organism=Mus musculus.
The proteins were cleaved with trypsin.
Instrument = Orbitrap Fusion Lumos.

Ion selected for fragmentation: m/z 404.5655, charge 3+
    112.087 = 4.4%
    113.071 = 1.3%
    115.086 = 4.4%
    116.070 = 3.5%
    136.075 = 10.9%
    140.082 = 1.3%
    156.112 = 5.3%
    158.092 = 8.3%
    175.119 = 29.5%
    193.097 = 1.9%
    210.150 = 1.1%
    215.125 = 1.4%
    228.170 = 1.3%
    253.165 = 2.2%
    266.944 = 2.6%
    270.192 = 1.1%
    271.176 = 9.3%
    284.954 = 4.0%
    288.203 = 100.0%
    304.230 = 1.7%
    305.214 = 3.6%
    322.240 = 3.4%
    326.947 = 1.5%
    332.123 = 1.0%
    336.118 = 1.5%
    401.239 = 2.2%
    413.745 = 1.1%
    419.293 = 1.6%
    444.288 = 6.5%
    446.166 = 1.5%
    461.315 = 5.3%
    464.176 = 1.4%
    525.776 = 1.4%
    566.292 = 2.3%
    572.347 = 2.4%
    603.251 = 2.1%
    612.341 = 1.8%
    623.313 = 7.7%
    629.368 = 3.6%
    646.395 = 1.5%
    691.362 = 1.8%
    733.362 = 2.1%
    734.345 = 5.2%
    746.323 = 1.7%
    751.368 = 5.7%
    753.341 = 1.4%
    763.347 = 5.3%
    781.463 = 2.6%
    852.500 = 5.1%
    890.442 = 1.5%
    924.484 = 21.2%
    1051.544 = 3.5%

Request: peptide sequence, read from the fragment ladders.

From precursor m/z 404.5655 and charge 3+, the neutral mass comes to 1210.675 Da.

y ladder (C-terminus first), start = water + proton (19.018):
y1 175.119: +156.101 = R
y2 288.203: +113.084 = L/I
y4 566.292: +278.089 = possibly D + Y, or F + M, or M + M(+15.99) (order not shown)
y5 623.313: +57.021 = G
y6 751.368: +128.055 = Q
The gap from the last y ion to the whole peptide (MH+) is 460.31, which corresponds to R with the terminal +304.21

The b ladder begins at 1.007 (a proton) and is read from the N-terminus:
b1 461.315: +460.308 = R with the terminal +304.21
b3 646.395: +185.080 = possibly A + N, or G + Q (order not shown)
b5 924.484: +278.089 = possibly D + Y, or F + M, or M + M(+15.99) (order not shown)
Beyond the last b ion, up to the whole peptide (MH+, less water): 269.19 = possibly L/I + R (order not shown)

Together the steps give (+304.21)-RQG[278.089 Da]LR, with each open stretch written as its mass. L stands for leucine or isoleucine, which have the same mass.

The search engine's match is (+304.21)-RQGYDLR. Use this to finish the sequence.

The gap of 278.089 is YD, calculated 278.090.
Its calculated mass is 1210.674 Da, and the precursor gives 1210.675.

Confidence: 0.98
Peak annotations:
m/z 288.203: y2
m/z 175.119: y1
m/z 924.484: b5
m/z 136.075: imm(Y)
m/z 271.176: y2-NH3
m/z 158.092: y1-NH3
m/z 623.313: y5
m/z 751.368: y6
m/z 461.315: b1
m/z 734.345: y6-NH3
m/z 112.087: imm(R-NH3)
m/z 629.368: b3-NH3
m/z 305.214: whole tag
m/z 572.347: b2-NH3
m/z 566.292: y4
m/z 733.362: y6-H2O
m/z 336.118: internal GYD
m/z 646.395: b3
m/z 464.176: internal QGYD
m/z 270.192: y2-H2O